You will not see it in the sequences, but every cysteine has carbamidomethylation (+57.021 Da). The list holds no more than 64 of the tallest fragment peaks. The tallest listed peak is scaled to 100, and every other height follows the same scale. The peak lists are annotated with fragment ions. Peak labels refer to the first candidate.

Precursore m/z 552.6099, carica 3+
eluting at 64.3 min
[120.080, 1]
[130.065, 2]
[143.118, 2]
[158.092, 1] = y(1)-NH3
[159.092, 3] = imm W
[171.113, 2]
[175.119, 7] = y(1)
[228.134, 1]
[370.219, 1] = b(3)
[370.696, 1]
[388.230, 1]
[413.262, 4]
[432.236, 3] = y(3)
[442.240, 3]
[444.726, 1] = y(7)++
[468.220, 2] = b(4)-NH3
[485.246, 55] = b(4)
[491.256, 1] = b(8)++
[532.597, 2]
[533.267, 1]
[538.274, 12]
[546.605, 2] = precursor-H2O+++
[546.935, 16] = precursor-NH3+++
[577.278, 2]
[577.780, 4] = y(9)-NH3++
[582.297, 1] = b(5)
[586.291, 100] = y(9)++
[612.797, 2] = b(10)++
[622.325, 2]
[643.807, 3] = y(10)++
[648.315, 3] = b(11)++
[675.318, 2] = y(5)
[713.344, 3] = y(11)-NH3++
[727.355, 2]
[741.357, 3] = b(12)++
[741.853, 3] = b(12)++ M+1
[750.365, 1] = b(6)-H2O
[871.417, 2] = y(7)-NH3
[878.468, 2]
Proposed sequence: [Carbamyl]-GLRDPWGRNEAWR
ID confidence: very strong, 99%
Modifications: carbamylation on the N-terminus
Elemental formula: C72H106N26O20
Calculated mass: 1654.8077 Da
Error: +0.1 ppm
Explained intensity: 85%
Protein: NADH dehydrogenase [ubiquinone] 1 beta subcomplex subunit 3 (NDUFB3, O43676)
Position in protein: 40-52
Observed mass: 1654.808 Da
Order not shown by the fragments: G1-R3, G7-R8, N9-E10

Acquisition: In terms of species, the sample is from Homo sapiens. The sample: strain: U2OS; treatment: hydroxyurea; time: 24 h; extract: His10-SUMO-2 conjugate purification (denaturing). Cleavage enzyme: trypsin. Dissociation method: HCD.